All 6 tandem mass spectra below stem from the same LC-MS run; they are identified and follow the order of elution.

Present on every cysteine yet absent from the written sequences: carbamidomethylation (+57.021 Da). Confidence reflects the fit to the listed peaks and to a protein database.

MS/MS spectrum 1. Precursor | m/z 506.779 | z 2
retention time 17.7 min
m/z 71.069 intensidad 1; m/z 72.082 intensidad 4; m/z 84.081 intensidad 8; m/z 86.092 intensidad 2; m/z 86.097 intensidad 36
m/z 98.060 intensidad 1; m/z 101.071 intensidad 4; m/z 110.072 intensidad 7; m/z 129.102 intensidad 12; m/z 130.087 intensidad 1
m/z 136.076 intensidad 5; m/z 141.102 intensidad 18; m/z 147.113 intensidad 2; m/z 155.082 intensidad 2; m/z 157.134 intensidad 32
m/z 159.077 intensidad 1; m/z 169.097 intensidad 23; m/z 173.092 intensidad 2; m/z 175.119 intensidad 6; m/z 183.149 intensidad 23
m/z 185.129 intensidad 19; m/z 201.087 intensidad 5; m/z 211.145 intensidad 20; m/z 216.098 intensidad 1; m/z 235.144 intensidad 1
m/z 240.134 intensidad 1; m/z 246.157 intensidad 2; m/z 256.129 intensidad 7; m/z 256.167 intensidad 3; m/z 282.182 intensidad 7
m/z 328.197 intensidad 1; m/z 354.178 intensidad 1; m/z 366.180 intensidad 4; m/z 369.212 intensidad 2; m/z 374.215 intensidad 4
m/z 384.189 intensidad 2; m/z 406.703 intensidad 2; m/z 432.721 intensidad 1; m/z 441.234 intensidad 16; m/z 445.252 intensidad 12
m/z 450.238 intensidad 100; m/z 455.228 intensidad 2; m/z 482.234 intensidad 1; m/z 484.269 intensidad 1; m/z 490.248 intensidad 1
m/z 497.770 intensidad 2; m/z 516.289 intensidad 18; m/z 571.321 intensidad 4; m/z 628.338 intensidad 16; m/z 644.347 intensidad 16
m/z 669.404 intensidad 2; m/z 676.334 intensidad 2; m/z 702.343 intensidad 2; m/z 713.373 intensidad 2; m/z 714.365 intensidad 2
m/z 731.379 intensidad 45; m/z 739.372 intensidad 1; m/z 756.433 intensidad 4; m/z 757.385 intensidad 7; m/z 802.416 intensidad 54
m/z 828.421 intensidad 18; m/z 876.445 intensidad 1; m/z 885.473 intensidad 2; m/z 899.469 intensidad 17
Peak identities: immonium L/I at 86.097; immonium Q at 101.071; internal PA-CO at 141.102; internal AS at 159.077; internal PA at 169.097; y1 at 175.119; a2 at 183.149; b2 at 211.145; internal SQ at 216.098; y2 at 246.157; internal PAS at 256.129; b3 at 282.182; b4 at 369.212; y3 at 374.215; internal PASQ at 384.189; y9-H2O^2 at 441.234; y4 at 445.252; y9^2 at 450.238; internal PASQA at 455.228; prec-H2O^2 at 497.770; y5 at 516.289; y6 at 644.347; y7-H2O at 713.373; y7 at 731.379; y8 at 802.416; y9 at 899.469
Candidate: LPASQAAQAR
Confidence: confident, 99%
Theoretical neutral mass: 1011.5461 Da | Explained intensity: 70% | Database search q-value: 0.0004 | Protein match: Adenylosuccinate synthetase (purA, A0ABX6EM86) | Protein positions: 357-366 | Residues whose order the peaks leave open: none

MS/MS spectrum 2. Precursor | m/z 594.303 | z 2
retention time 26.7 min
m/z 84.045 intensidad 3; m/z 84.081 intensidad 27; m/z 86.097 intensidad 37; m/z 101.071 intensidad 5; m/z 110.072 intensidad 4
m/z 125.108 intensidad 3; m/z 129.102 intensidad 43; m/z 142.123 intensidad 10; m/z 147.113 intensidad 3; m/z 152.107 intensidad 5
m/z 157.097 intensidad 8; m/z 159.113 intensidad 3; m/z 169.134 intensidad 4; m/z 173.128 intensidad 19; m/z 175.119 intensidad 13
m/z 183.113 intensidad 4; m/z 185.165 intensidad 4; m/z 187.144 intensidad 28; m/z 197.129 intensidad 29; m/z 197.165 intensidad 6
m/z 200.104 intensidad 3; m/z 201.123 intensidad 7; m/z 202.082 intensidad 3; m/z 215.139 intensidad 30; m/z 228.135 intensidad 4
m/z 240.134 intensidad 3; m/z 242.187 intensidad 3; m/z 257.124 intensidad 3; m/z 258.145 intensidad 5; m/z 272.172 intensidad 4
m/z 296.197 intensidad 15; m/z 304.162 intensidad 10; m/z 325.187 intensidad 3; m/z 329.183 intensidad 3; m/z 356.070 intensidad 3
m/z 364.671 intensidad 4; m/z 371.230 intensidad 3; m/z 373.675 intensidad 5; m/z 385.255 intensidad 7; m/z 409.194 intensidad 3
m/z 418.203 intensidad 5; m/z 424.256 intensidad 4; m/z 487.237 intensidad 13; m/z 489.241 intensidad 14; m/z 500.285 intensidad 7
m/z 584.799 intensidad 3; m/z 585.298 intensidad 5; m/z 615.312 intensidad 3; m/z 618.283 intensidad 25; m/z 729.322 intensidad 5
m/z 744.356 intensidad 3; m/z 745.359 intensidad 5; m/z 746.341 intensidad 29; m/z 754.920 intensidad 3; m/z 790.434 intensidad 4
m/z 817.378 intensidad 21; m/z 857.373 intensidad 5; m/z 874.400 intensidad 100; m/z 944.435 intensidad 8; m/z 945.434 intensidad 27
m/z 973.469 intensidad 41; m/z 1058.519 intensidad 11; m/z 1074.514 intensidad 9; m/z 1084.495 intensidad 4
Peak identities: immonium E-H2O at 84.045; immonium L/I at 86.097; immonium Q at 101.071; internal VG-CO at 129.102; internal VG at 157.097; internal TV-CO at 173.128; y1 at 175.119; internal TV-H2O at 183.113; a2 at 187.144; b2-H2O at 197.129; internal AQ at 200.104; internal TV at 201.123; b2 at 215.139; internal VGA at 228.135; internal TVG-H2O at 240.134; internal GAQ at 257.124; internal TVG at 258.145; b3-H2O at 296.197; y2 at 304.162; internal TVGA at 329.183; y6-H2O^2 at 364.671; b4 at 371.230; y6^2 at 373.675; y7^2 at 409.194; y3 at 418.203; b5-H2O at 424.256; y9^2 at 487.237; y4 at 489.241; prec-H2O^2 at 585.298; y5 at 618.283; y6-NH3 at 729.322; y6 at 746.341; y7 at 817.378; y8-NH3 at 857.373; y8 at 874.400; y9 at 973.469; y10 at 1074.514
Candidate: LTVGAQEANER
Confidence: confident, 99%
Theoretical neutral mass: 1186.5942 Da | Explained intensity: 77% | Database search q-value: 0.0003 | Protein match: Histidinol-phosphate aminotransferase (hisC, A0ABX6EKD6) | Protein positions: 342-352 | Residues whose order the peaks leave open: none

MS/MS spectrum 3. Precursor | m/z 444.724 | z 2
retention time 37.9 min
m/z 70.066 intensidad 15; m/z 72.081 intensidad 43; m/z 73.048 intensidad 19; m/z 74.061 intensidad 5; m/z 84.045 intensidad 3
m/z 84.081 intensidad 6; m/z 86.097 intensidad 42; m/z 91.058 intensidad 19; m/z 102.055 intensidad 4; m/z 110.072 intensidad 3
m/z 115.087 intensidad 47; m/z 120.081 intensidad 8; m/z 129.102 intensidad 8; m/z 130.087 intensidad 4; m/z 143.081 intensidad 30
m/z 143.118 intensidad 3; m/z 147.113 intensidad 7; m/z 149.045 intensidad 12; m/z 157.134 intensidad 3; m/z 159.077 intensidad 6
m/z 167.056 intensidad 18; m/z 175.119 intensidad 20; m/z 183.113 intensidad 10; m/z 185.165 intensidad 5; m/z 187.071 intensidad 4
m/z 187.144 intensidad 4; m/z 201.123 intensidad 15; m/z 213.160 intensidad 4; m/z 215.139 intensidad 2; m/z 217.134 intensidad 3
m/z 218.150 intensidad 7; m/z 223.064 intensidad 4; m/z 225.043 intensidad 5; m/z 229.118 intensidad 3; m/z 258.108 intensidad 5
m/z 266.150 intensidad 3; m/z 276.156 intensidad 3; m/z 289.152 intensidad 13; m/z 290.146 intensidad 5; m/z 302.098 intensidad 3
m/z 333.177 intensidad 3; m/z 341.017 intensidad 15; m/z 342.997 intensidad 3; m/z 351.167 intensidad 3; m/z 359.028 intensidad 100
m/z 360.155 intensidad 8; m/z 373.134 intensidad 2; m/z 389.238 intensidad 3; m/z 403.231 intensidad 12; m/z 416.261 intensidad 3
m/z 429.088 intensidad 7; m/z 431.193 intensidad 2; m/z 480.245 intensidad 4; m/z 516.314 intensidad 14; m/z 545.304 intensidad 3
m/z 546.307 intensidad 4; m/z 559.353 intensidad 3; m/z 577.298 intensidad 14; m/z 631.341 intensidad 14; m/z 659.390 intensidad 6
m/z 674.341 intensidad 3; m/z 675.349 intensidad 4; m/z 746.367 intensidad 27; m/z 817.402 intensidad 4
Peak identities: immonium L/I at 86.097; a2 at 115.087; b2 at 143.081; y1 at 175.119; b3 at 258.108; y2 at 290.146; internal ADD at 302.098; b4 at 373.134; y3 at 403.231; y4 at 516.314; y5 at 631.341; y6 at 746.367; y7 at 817.402
Candidate: AADDLLDR
Confidence: confident, 99%
Theoretical neutral mass: 887.4349 Da | Explained intensity: 33% | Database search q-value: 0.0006 | Residues whose order the peaks leave open: none

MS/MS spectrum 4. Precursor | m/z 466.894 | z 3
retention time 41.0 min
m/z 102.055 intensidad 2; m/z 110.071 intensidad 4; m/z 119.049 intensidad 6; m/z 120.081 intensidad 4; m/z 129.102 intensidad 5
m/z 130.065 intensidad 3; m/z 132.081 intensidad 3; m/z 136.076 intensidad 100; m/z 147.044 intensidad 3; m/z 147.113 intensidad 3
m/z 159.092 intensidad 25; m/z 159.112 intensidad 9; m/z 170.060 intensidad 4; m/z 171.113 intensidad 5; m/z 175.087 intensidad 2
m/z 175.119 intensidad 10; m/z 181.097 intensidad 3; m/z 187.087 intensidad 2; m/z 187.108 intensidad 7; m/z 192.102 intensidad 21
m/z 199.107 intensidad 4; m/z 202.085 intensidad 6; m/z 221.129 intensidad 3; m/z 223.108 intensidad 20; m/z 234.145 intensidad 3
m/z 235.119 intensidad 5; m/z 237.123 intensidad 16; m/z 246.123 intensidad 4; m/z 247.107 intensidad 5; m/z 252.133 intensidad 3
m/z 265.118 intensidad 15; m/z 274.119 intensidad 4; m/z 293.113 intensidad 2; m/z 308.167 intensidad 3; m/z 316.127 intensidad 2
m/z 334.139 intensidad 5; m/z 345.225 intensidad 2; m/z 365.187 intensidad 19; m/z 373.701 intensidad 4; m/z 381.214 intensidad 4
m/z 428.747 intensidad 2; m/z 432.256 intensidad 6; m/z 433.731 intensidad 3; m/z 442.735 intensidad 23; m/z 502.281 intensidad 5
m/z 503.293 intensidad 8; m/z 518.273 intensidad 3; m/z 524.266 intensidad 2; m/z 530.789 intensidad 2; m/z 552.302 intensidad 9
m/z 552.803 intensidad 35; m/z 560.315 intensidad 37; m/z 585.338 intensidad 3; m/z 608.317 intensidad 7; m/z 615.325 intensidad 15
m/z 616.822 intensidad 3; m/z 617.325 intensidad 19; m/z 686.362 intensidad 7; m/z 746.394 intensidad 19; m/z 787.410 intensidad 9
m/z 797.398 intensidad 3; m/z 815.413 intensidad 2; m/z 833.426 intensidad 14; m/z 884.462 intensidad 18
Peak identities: immonium H at 110.071; immonium F at 120.081; y1-H2O at 129.102; immonium Y at 136.076; y1 at 147.113; internal PT-CO at 171.113; internal PT-H2O at 181.097; internal PT at 199.107; y2 at 234.145; internal PH at 235.119; a2 at 237.123; b2-H2O at 247.107; b2 at 265.118; y5^2 at 308.167; b3-H2O at 334.139; y3 at 381.214; y8-H2O^2 at 433.731; y8^2 at 442.735; y4 at 518.273; y9^2 at 524.266; y5 at 615.325; y6 at 686.362; y7 at 787.410; y8 at 884.462
Candidate: YTSYPTAPHFSK
Confidence: confident, 99%
Theoretical neutral mass: 1397.6616 Da | Explained intensity: 44% | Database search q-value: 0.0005 | Residues whose order the peaks leave open: Y1-T2

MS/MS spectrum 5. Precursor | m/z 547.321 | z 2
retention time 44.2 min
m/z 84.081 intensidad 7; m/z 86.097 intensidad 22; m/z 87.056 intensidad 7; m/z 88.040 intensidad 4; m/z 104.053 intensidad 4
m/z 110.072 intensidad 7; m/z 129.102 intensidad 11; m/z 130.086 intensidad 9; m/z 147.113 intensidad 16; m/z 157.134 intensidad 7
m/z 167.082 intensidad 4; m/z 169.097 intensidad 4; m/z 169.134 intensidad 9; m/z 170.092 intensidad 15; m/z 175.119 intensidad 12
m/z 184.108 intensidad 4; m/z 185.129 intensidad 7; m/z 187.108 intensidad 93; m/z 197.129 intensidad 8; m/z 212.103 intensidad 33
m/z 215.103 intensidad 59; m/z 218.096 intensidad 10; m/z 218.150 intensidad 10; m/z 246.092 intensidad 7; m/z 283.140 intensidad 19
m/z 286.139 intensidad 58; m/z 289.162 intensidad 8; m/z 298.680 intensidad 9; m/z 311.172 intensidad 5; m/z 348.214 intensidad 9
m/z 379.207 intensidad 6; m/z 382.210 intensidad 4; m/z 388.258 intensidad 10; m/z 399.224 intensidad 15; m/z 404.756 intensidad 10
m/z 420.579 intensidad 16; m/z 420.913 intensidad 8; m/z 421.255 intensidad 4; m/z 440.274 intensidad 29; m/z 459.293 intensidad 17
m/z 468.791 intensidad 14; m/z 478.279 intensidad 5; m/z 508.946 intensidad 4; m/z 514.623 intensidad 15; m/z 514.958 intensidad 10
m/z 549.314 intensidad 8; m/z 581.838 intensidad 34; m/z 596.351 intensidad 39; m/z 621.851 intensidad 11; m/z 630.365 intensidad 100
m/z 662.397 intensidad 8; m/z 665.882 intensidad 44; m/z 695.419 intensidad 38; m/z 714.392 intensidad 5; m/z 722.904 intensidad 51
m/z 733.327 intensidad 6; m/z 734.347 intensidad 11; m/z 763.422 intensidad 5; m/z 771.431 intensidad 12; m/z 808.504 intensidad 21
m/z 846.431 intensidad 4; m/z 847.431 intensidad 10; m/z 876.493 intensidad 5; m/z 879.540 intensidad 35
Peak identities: immonium K-NH3 at 84.081; immonium L/I at 86.097; a1 at 88.040; immonium H at 110.072; y1-H2O at 129.102; y1-NH3 at 130.086; y1 at 147.113; internal AL-CO at 157.134; internal AL at 185.129; a2 at 187.108; b2 at 215.103; y2 at 218.150; b3 at 286.139; y6^2 at 298.680; y7^2 at 348.214; internal HAGI at 379.207; b8^2 at 382.210; y4 at 388.258; b4 at 399.224; y8^2 at 404.756; internal ALVH at 421.255; y9^2 at 440.274; y5 at 459.293; y6 at 596.351; y7 at 695.419; y8 at 808.504; b9 at 876.493; y9 at 879.540
Candidate: DVALVHAGIAK
Confidence: confident, 99%
Theoretical neutral mass: 1092.6291 Da | Explained intensity: 52% | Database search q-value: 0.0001 | Residues whose order the peaks leave open: D1-V2

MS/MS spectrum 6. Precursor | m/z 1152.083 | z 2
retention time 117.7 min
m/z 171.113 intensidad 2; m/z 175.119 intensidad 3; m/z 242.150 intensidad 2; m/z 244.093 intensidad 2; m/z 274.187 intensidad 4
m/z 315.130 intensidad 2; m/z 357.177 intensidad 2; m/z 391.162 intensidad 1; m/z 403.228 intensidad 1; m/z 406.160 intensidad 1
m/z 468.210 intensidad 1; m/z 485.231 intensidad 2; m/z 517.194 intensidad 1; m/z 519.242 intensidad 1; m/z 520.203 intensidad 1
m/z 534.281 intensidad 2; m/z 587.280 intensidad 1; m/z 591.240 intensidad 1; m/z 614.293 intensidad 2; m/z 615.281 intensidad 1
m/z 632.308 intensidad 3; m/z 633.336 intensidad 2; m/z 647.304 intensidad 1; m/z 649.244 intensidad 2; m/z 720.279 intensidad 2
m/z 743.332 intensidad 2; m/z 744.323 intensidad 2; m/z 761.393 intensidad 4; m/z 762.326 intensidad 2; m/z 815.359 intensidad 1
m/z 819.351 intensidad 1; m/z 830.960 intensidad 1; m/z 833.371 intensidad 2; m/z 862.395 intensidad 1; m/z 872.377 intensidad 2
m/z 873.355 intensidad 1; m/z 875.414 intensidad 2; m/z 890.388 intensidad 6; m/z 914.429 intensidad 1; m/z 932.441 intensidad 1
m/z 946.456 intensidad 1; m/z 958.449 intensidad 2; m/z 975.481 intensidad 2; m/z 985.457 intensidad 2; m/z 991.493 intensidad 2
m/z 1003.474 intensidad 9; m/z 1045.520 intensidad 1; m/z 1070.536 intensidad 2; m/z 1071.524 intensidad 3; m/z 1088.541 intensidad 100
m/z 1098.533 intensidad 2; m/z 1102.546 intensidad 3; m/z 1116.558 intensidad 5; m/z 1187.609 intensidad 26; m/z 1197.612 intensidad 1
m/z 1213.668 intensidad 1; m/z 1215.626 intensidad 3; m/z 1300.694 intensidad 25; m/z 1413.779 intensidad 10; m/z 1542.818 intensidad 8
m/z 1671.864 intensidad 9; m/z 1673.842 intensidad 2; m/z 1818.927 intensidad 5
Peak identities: b2 at 171.113; y1 at 175.119; b3 at 242.150; internal DQ at 244.093; y2 at 274.187; internal ADQ at 315.130; b4 at 357.177; internal DQF at 391.162; y3 at 403.228; internal FEE at 406.160; b5-NH3 at 468.210; b5 at 485.231; internal FEEI at 519.242; internal DQFE at 520.203; b6-H2O at 614.293; b6-NH3 at 615.281; b6 at 632.308; y5 at 633.336; b7-H2O at 743.332; b7-NH3 at 744.323; y6 at 761.393; a8 at 862.395; b8-H2O at 872.377; b8-NH3 at 873.355; b8 at 890.388; a9 at 975.481; b9-H2O at 985.457; y8 at 991.493; b9 at 1003.474; y9-H2O at 1070.536; y9 at 1088.541; b10 at 1116.558; y10 at 1187.609; b11-H2O at 1197.612; b11 at 1215.626; y11 at 1300.694; y12 at 1413.779; y13 at 1542.818; y14 at 1671.864; y15 at 1818.927
Candidate: GLADQFEEILVPTEQVMEVR
Confidence: confident, 99%
Theoretical neutral mass: 2302.1515 Da | Explained intensity: 88% | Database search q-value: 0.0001 | Protein match: Transcription termination/antitermination protein NusG (nusG, A0A3G8M896) | Protein positions: 30-49 | Residues whose order the peaks leave open: G1-L2, T13-E14, V16-M17

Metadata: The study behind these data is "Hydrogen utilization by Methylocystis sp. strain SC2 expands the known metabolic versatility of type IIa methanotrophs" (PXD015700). The sample analysed here came from Methylocystis hydrogenophila. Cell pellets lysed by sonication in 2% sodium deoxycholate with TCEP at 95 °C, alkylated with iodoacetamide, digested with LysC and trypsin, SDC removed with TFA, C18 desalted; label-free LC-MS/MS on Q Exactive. Sample details: strain: SC2; material: cells. The protease here was trypsin. Instrument of acquisition: Q Exactive.